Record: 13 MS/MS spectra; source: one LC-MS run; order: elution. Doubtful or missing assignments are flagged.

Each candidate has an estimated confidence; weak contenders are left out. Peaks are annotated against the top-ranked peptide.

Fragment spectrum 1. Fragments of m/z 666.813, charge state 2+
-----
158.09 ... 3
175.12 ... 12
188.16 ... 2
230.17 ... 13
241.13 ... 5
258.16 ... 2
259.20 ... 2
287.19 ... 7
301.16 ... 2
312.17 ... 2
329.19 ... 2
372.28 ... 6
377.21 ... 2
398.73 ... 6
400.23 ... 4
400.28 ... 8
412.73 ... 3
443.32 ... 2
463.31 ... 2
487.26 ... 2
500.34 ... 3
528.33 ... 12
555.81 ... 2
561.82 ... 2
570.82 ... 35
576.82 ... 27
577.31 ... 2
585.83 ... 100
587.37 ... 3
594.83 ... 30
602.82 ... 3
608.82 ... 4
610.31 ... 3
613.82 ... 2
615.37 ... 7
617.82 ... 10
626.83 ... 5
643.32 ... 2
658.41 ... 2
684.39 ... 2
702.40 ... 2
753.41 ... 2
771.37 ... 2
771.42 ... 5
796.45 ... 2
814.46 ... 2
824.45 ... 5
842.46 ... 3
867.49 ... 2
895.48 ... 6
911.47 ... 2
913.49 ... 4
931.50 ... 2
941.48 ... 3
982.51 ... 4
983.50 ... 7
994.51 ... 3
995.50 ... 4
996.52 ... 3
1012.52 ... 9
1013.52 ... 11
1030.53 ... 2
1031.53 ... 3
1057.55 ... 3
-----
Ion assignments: 230.17 cleaved tag; 528.33 b3; 175.12 y1; 617.82 precursor-H3PO4^2+; 400.28 b2; 615.37 b4; 287.19 b1; 372.28 a2; 771.42 b6-H3PO4; 400.23 y4-CH4SO; 913.49 b8-H3PO4; 158.09 y1-NH3; 842.46 b7-H3PO4; 500.34 a3; 587.37 a4; 684.39 b5-H2O; 329.19 y3-CH4SO; 259.20 a1; 258.16 y2-CH4SO; 702.40 b5
Matches: {"[TMT6plex]-GLQSSS[Phospho]AAM[Oxidation]R": "85%", "[TMT6plex]-GLQSS[Phospho]SAAM[Oxidation]R": "10%"}
The site of the modification is ambiguous.

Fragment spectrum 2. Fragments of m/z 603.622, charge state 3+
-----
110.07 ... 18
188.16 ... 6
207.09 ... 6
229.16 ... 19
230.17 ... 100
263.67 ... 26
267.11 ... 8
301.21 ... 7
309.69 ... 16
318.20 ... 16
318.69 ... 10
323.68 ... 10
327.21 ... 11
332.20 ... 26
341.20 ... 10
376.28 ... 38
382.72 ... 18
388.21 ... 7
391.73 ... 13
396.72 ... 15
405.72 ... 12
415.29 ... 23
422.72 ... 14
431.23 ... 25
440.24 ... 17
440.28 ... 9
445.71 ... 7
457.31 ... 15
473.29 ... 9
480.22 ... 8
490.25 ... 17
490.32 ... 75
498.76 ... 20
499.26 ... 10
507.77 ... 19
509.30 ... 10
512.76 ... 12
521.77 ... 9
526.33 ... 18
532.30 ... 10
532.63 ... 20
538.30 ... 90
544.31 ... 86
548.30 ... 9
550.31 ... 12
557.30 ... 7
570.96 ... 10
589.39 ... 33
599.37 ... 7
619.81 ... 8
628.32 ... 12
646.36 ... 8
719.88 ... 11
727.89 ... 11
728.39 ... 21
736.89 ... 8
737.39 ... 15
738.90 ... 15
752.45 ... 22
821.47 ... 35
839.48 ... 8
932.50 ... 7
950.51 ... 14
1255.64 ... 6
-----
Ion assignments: 230.17 cleaved tag; 490.32 y2; 376.28 y1; 821.47 y5-H3PO4; 589.39 y3; 263.67 b3-H3PO4^2+; 332.20 b4-H3PO4^2+; 752.45 y4; 229.16 b2^2+; 110.07 immonium H; 526.33 b3-H3PO4; 457.31 b2; 396.72 b5-H3PO4^2+; 950.51 y6-H3PO4; 570.96 precursor-H3PO4^3+; 473.29 y2-NH3; 440.28 b2-NH3; 480.22 b6-H3PO4^2+; 301.21 b1; 445.71 b5^2+
Matches: {"[TMT6plex]-ARS[Phospho]HES[Phospho]YVNK[TMT6plex]": "99%"}

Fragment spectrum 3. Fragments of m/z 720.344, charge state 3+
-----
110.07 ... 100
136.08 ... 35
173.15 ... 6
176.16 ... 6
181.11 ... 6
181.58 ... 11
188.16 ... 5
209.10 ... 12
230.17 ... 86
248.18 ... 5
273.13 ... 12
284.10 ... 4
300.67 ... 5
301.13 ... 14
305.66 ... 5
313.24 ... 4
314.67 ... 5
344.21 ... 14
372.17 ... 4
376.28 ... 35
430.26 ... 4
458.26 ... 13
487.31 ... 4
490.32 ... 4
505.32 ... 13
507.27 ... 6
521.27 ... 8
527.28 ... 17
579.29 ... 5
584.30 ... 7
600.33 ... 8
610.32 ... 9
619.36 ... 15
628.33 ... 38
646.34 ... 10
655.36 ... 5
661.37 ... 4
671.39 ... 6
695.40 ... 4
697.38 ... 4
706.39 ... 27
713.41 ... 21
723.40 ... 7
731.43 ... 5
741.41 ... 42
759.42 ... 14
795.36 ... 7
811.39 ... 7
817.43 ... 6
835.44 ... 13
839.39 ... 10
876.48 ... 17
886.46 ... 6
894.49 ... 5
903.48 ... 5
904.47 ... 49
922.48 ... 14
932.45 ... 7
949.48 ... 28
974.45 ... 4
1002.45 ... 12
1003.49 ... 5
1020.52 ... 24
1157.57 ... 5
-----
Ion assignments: 110.07 immonium H; 230.17 cleaved tag; 904.47 b6-H3PO4; 741.41 b5-H3PO4; 628.33 b4-H3PO4; 376.28 y1; 136.08 immonium Y; 949.48 y6; 706.39 y4; 1020.52 y7; 527.28 b3-H3PO4; 619.36 y3; 301.13 int(YH); 344.21 b1; 505.32 y2; 835.44 y5; 458.26 b2; 209.10 int(HA); 273.13 int(YH-CO); 1002.45 b6; 839.39 b5; 521.27 b7-H3PO4^2+; 811.39 a5; 932.45 y6-NH3; 817.43 y5-H2O; 181.11 int(HA-CO); 1003.49 y7-NH3; 1157.57 y8; 579.29 y8^2+; 974.45 a6; 487.31 y2-H2O; 372.17 int(YHA); 430.26 a2
Matches: {"[TMT6plex]-NNS[Phospho]TIYHANESNEK[TMT6plex]": "85%", "[TMT6plex]-NNST[Phospho]IYHANESNEK[TMT6plex]": "15%"}
The site of the modification is ambiguous.

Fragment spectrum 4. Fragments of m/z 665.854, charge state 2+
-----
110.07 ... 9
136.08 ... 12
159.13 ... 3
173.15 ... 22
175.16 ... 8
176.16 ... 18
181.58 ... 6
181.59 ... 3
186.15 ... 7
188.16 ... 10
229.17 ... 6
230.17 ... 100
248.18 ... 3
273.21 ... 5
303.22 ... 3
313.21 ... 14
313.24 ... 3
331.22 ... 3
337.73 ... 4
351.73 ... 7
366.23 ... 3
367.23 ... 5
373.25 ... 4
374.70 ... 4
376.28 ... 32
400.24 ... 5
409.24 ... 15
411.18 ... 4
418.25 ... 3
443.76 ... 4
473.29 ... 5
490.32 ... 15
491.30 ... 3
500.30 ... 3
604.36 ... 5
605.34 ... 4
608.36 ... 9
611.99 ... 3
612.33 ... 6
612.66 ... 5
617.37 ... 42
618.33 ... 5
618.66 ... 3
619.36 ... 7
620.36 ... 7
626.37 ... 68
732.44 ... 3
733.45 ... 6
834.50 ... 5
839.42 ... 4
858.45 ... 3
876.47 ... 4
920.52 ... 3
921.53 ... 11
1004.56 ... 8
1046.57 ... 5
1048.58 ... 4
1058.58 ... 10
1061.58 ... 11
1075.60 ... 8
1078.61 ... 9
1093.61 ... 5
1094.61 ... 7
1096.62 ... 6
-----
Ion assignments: 230.17 cleaved tag; 376.28 y1; 490.32 y2; 619.36 y3; 400.24 b2-H3PO4; 473.29 y2-NH3; 411.18 b1; 732.44 y4; 920.52 y6
Matches: {"[TMT6plex]-T[Phospho]STLENK[TMT6plex]": "75%", "[TMT6plex]-TST[Phospho]LENK[TMT6plex]": "15%", "something else": "10%"}
The site of the modification is ambiguous.

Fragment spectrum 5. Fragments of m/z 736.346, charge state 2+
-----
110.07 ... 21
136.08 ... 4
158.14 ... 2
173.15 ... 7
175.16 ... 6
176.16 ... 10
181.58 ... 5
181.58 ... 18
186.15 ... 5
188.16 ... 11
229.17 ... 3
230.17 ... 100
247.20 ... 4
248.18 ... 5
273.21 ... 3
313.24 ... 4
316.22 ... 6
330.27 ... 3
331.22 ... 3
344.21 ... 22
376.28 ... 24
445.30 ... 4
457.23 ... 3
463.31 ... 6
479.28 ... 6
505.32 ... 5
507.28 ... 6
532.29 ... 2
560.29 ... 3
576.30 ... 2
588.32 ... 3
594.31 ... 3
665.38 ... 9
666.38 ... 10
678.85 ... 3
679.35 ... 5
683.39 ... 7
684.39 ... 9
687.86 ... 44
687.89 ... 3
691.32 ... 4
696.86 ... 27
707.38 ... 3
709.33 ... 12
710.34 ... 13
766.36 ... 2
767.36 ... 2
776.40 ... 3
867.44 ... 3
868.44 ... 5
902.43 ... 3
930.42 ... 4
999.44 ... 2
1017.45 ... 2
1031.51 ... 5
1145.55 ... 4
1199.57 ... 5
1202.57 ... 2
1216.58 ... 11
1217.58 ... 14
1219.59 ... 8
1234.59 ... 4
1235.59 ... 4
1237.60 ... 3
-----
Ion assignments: 230.17 cleaved tag; 376.28 y1; 344.21 b1; 709.33 b4; 665.38 y4-H3PO4; 316.22 a1; 479.28 a2; 507.28 b2; 691.32 b4-H2O; 136.08 immonium Y; 445.30 y2-H3PO4; 867.44 y6-H3PO4; 594.31 b3; 766.36 b5; 576.30 b3-H2O
Matches: {"[TMT6plex]-NYSDGYS[Phospho]K[TMT6plex]": "98%"}

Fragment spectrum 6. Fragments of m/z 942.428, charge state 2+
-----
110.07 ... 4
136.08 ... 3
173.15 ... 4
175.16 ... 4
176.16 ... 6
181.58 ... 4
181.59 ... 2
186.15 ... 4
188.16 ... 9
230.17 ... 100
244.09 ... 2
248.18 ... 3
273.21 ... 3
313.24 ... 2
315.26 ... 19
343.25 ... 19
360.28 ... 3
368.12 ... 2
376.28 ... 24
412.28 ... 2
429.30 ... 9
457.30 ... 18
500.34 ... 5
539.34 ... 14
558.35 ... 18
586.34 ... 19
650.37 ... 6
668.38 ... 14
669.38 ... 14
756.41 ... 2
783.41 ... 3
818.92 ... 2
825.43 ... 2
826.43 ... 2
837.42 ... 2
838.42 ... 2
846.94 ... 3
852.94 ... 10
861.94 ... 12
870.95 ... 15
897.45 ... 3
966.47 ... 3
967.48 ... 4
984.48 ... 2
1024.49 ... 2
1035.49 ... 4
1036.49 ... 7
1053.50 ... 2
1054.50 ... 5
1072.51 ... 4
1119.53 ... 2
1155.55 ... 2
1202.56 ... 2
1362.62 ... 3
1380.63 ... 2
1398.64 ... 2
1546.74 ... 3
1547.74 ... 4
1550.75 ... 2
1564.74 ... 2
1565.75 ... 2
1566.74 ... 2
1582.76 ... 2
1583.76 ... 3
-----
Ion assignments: 230.17 cleaved tag; 376.28 y1; 586.34 b3; 343.25 b1; 315.26 a1; 457.30 b2; 558.35 a3; 539.34 y2; 669.38 b4-CH4SO; 668.38 y3; 429.30 a2; 650.37 y3-H2O; 966.47 y6-H2O; 136.08 immonium Y; 897.45 y5; 783.41 y4; 1053.50 y7-H3PO4; 984.48 y6
Matches: {"[TMT6plex]-LNEM[Oxidation]S[Phospho]SNDEYK[TMT6plex]": "85%", "[TMT6plex]-LNEM[Oxidation]SS[Phospho]NDEYK[TMT6plex]": "10%"}
The site of the modification is ambiguous.

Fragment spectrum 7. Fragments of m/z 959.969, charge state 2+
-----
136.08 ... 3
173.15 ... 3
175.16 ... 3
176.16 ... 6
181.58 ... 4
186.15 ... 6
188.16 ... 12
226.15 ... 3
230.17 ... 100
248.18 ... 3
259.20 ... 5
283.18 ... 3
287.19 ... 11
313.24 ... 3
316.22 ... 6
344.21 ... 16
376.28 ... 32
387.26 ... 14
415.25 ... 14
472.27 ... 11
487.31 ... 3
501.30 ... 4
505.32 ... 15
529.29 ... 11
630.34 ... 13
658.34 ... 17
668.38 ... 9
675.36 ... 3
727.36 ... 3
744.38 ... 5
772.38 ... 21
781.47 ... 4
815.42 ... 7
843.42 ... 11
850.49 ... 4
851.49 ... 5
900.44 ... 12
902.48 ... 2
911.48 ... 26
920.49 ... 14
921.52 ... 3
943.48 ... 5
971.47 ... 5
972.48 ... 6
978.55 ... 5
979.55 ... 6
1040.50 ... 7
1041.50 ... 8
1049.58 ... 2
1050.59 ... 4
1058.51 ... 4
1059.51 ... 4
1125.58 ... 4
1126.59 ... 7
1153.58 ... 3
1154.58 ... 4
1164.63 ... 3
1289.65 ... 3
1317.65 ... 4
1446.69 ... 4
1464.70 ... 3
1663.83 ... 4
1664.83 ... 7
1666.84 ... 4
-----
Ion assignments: 230.17 cleaved tag; 376.28 y1; 772.38 b7; 658.34 b6; 344.21 b2; 505.32 y2; 387.26 a3; 415.25 b3; 630.34 a6; 900.44 b9; 843.42 b8; 529.29 b5; 287.19 b1; 472.27 b4; 668.38 y3; 1041.50 b11-H3PO4 M+1; 1040.50 b11-H3PO4; 815.42 a8; 316.22 a2; 979.55 y7-H3PO4 M+1; 972.48 b10 M+1; 744.38 a7; 971.47 b10; 259.20 a1; 978.55 y7-H3PO4; 851.49 y5-H3PO4 M+1; 943.48 a10; 850.49 y5-H3PO4; 781.47 y4; 1059.51 y7-H2O M+1; 1154.58 b12-H3PO4 M+1; 1058.51 y7-H2O; 501.30 a5; 921.52 y6-H3PO4; 136.08 immonium Y; 487.31 y2-H2O; 1153.58 b12-H3PO4; 1049.58 y8-H3PO4
Matches: {"[TMT6plex]-GGAGGENAGAS[Phospho]LYEK[TMT6plex]": "99%"}

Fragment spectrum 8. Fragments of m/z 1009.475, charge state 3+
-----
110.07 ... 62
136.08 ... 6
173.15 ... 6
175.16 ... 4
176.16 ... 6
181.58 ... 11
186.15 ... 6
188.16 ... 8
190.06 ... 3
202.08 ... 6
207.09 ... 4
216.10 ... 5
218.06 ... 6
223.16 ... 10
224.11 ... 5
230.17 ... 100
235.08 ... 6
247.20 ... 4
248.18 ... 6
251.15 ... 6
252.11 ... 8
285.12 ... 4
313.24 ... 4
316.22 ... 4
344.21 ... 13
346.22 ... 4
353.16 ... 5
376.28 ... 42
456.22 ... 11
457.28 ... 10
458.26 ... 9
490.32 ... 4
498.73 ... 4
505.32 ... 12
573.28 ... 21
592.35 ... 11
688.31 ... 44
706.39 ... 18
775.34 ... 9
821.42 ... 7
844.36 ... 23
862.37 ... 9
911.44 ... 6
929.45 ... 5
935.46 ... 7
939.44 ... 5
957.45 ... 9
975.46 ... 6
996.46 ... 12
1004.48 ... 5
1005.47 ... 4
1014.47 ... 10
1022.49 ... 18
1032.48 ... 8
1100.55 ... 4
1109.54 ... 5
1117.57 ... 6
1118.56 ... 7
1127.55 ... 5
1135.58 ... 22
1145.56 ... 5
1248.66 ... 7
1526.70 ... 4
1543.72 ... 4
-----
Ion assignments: 230.17 cleaved tag; 110.07 immonium H; 688.31 b4; 376.28 y1; 844.36 b6-H2O; 1135.58 y8; 573.28 b3; 1022.49 y7; 706.39 y4; 344.21 b1; 505.32 y2; 592.35 y3; 1014.47 b8-H2O; 223.16 int(HI-CO); 957.45 b7-H2O; 862.37 b6; 458.26 b2; 775.34 b5; 252.11 int(NH); 1032.48 b8; 935.46 y6; 1118.56 y8-NH3; 821.42 y5; 1248.66 y9; 202.08 int(SN); 975.46 b7; 251.15 int(HI); 1117.57 y8-H2O; 1145.56 b9; 224.11 int(NH-CO); 1004.48 y7-H2O; 216.10 int(NT); 1127.55 b9-H2O; 353.16 int(TNH); 1543.72 b13-H3PO4; 1005.47 y7-NH3; 316.22 a1
Matches: {"[TMT6plex]-NNDDSSIGLS[Phospho]NTNHILSNDNSEK[TMT6plex]": "70%", "[TMT6plex]-NNDDSSIGLSNT[Phospho]NHILSNDNSEK[TMT6plex]": "30%"}
The site of the modification is ambiguous.

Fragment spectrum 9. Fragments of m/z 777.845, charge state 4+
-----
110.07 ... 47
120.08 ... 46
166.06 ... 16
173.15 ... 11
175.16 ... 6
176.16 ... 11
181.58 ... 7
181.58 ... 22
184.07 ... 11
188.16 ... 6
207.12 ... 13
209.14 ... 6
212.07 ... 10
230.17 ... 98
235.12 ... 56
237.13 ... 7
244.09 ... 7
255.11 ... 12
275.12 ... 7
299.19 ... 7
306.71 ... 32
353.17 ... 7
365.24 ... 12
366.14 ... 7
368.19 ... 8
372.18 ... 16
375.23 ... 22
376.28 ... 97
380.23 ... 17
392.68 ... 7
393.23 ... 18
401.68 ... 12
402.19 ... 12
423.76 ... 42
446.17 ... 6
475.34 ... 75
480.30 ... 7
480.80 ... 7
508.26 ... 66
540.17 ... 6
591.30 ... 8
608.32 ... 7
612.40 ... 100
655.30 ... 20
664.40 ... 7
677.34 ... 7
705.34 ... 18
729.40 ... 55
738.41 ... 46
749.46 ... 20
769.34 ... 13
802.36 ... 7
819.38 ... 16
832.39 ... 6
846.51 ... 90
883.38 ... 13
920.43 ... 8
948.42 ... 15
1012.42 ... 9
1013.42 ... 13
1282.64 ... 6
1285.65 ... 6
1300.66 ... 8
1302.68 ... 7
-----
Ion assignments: 612.40 y3; 230.17 cleaved tag; 376.28 y1; 846.51 y5; 475.34 y2; 508.26 b2; 235.12 int(PH); 110.07 immonium H; 120.08 immonium F; 423.76 y5^2+; 306.71 y3^2+; 375.23 y4^2+; 655.30 b3; 749.46 y4; 393.23 b1; 705.34 b4-CH4SO; 819.38 b5-CH4SO; 372.18 int(PHH); 948.42 b6-CH4SO; 769.34 b4; 883.38 b5; 207.12 int(PH-CO); 365.24 a1; 1012.42 b6; 591.30 b3-CH4SO; 275.12 int(HH); 480.80 y6^2+ M+1; 237.13 int(HV); 244.09 int(NE); 480.30 y6^2+; 209.14 int(HV-CO)
Matches: {"[TMT6plex]-YDM[Oxidation]NNEFS[Phospho]NDENS[Phospho]ALIPHHVK[TMT6plex]": "99%"}

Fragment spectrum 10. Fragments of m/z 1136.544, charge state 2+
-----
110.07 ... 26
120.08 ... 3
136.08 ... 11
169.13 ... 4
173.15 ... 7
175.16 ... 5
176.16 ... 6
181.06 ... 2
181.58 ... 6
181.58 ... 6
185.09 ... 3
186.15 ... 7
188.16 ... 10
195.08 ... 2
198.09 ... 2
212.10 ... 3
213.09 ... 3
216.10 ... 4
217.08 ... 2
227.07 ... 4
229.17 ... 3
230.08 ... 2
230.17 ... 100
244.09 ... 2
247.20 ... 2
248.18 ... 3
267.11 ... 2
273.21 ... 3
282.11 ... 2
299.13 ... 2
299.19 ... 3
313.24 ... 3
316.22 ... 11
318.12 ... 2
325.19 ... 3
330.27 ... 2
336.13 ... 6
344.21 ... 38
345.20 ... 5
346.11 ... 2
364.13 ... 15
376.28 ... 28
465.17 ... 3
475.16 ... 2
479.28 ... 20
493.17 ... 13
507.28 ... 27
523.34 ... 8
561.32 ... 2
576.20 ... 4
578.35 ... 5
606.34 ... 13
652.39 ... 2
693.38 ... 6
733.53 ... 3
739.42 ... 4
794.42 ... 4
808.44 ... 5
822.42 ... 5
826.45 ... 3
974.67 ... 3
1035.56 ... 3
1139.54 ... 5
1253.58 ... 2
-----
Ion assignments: 230.17 cleaved tag; 344.21 b1; 376.28 y1; 507.28 b2; 479.28 a2; 606.34 b3; 316.22 a1; 136.08 immonium Y; 523.34 y2; 693.38 b4; 578.35 a3; 1139.54 b8; 822.42 b5; 808.44 y5-H3PO4; 739.42 y4; 794.42 a5; 1035.56 y7-H3PO4; 120.08 immonium F; 1253.58 b9; 652.39 y3
Matches: {"[TMT6plex]-NYVSETTDNIS[Phospho]SEFK[TMT6plex]": "95%"}

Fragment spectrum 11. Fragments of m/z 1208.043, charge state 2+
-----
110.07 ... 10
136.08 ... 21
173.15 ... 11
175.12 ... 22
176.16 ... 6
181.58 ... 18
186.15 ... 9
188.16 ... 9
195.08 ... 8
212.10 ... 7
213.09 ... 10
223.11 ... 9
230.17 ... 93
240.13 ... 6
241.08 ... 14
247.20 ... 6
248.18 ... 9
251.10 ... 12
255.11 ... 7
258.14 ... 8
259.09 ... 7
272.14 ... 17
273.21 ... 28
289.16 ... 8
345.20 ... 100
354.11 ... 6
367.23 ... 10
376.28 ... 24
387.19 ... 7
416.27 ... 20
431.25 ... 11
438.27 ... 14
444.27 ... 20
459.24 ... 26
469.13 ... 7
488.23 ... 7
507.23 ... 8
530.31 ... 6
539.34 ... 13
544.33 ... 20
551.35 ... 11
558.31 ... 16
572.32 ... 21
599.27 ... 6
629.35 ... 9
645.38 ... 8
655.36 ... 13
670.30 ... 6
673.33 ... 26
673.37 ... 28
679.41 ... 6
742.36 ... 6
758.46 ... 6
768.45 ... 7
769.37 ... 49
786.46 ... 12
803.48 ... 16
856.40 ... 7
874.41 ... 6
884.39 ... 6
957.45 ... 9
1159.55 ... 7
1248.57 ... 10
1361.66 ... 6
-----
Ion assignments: 345.20 b1; 230.17 cleaved tag; 769.37 y6; 673.33 b4; 175.12 y1; 136.08 immonium Y; 444.27 b2; 416.27 a2; 272.14 y2-NH3; 558.31 b3; 957.45 b7-H2O; 289.16 y2; 507.23 y4; 856.40 b6-H2O; 884.39 y7; 670.30 y5; 874.41 b6; 530.31 a3; 742.36 b5-H2O
Matches: {"[TMT6plex]-DVNDSNTIS[Phospho]YIDVYSMNR": "50%", "[TMT6plex]-DVNDSNT[Phospho]ISYIDVYSMNR": "30%", "[TMT6plex]-DVNDSNTISY[Phospho]IDVYSMNR": "10%", "[TMT6plex]-DVNDS[Phospho]NTISYIDVYSMNR": "5%"}
The site of the modification is ambiguous.

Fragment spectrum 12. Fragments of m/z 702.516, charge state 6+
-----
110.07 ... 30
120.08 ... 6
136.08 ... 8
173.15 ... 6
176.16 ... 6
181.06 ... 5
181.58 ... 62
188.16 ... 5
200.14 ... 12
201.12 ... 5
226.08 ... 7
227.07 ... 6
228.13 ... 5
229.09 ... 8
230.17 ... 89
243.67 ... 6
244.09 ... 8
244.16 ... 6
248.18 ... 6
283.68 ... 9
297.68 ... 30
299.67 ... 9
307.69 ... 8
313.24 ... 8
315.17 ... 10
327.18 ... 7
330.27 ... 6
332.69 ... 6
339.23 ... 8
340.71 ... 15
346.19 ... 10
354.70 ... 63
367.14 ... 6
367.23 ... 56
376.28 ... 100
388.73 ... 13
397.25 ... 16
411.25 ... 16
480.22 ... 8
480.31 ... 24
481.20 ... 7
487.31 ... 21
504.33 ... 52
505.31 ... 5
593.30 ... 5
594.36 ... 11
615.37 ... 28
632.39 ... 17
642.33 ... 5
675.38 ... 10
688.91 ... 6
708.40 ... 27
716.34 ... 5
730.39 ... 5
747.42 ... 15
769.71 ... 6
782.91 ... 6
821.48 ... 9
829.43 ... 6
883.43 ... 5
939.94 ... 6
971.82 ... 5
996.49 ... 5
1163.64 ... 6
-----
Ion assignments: 376.28 y1; 230.17 cleaved tag; 354.70 b4^2+; 367.23 b1; 504.33 y2; 297.68 b3^2+; 110.07 immonium H; 615.37 y3-NH3; 708.40 b4; 480.31 b2; 487.31 y2-NH3; 632.39 y3; 411.25 b5^2+; 747.42 y4; 200.14 int(IN-CO); 594.36 b3; 346.19 b4-NH3^2+; 821.48 b5; 229.09 int(NN); 480.22 int(IDNH); 339.23 a1; 244.09 int(DQ); 367.14 int(DNH); 244.16 y2-NH3^2+; 1163.64 b8; 201.12 int(IS); 228.13 int(IN); 642.33 b9-NH3^2+; 730.39 y4-NH3
Matches: {"[TMT6plex]-HINNIIDNHINDHS[Phospho]K[TMT6plex]EETLDDISQEDQQK[TMT6plex]": "40%", "[TMT6plex]-HINNIIDNHINDHSK[TMT6plex]EETLDDIS[Phospho]QEDQQK[TMT6plex]": "25%", "[TMT6plex]-HINNIIDNHINDHSK[TMT6plex]EET[Phospho]LDDISQEDQQK[TMT6plex]": "25%"}
The site of the modification is ambiguous.

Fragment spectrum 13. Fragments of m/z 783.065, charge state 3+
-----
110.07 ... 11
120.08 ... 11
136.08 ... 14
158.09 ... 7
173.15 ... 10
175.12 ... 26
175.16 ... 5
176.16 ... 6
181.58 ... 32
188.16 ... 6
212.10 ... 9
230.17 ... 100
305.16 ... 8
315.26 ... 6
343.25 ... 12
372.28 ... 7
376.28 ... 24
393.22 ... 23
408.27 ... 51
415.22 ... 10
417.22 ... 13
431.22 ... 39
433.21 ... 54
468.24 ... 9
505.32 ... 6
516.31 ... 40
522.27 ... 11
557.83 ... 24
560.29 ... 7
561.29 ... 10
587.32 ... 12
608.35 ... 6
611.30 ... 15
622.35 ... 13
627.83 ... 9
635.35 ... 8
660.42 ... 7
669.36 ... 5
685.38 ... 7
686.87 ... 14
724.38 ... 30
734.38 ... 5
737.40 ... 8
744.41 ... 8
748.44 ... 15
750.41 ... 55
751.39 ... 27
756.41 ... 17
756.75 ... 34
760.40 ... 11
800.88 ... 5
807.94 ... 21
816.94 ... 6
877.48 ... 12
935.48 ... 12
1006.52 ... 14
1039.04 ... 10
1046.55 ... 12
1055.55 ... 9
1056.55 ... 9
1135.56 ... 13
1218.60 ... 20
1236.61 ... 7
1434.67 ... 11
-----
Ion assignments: 230.17 cleaved tag; 750.41 precursor-H3PO4^3+; 408.27 b3^2+; 516.31 b5^2+; 751.39 b9-H3PO4^2+; 175.12 y1; 557.83 b6-H3PO4^2+; 393.22 y3; 807.94 b10-H3PO4^2+; 1218.60 y10-H3PO4; 748.44 y6; 686.87 b8-H3PO4^2+; 1006.52 y8; 1135.56 y9; 622.35 b7-H3PO4^2+; 877.48 y7; 343.25 b1; 522.27 y4; 1434.67 y12-H3PO4; 120.08 immonium F; 305.16 y2-NH3; 635.35 y5; 158.09 y1-NH3; 315.26 a1
Matches: {"[TMT6plex]-LK[TMT6plex]DTDT[Phospho]EEELIEAFR": "98%"}

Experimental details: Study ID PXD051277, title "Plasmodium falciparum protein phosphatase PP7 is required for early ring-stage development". Sample: Plasmodium falciparum 3D7. The study examines the role of the calcium-dependent phosphatase PP7 in asexual blood-stage Plasmodium falciparum using a rapamycin-inducible DiCre gene disruption line. Schizonts from vehicle (DMSO) and rapamycin-treated PP7-HA:loxP parasites (five replicates each) were pooled into one TMT10plex set for phosphoproteomics, so each run mixes both conditions. Recorded for this sample: strain: 3D7 DiCre PP7-HA:loxP; material: schizonts (saponin-lysed parasite pellet); medium: RPMI 1640 with Albumax II in human erythrocytes; extract: SMOAC phosphopeptide enrichment, basic reversed-phase fractionation; tmt channels: vehicle (DMSO) vs rapamycin-induced PP7 disruption, 5 each; fraction: fraction 4. Digestion was done with trypsin. Setup: Orbitrap Eclipse, HCD.